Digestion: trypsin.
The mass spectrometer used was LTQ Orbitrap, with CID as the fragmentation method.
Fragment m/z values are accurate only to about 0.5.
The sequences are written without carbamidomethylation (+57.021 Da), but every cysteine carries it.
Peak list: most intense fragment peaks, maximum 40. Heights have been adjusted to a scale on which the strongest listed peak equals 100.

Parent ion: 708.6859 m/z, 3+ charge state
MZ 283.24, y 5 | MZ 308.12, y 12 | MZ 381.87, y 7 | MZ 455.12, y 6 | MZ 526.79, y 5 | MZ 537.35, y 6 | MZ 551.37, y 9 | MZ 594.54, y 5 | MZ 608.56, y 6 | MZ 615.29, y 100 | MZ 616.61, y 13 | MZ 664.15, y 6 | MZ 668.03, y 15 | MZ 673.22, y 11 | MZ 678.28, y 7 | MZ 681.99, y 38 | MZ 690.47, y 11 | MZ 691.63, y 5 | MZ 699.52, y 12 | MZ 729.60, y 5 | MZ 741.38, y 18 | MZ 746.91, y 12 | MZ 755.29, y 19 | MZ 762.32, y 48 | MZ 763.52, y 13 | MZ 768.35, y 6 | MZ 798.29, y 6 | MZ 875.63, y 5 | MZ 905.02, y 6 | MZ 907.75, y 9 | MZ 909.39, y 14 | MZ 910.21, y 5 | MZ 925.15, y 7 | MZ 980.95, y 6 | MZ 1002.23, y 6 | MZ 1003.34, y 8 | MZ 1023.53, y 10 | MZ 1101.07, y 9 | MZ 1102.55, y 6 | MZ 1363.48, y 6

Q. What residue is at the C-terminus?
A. K, that is, lysine.

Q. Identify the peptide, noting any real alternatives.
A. YFDKLMGFVNFFPQNEK
How sure: 0.99

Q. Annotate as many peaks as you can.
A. 615.29 [y5] | 308.12 [y5(2+)] | 762.32 [y6 +F] | 381.87 [y6(2+)] | 909.39 [y7 +F] | 455.12 [y7(2+)] | 1023.53 [y8 +N] | 664.15 [y11(2+) +GFV] | 729.60 [y12(2+) +M] | 907.75 [y15(2+) +DKL] | 798.29 [b6] | 1002.23 [b8 +GF] | 551.37 [b9(2+) +V] | 608.56 [b10(2+) +N] | 681.99 [b11(2+) +F] | 755.29 [b12(2+) +F] | 925.15 [b15(2+) +PQN] | 283.24 [a2] | 673.22 [b11-H2O(2+) or b11-NH3(2+)] | 910.21 [y7 isotope]

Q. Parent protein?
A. Oligopeptide ABC transporter, substrate binding protein (oppA, F9UN51), residues 174 to 190.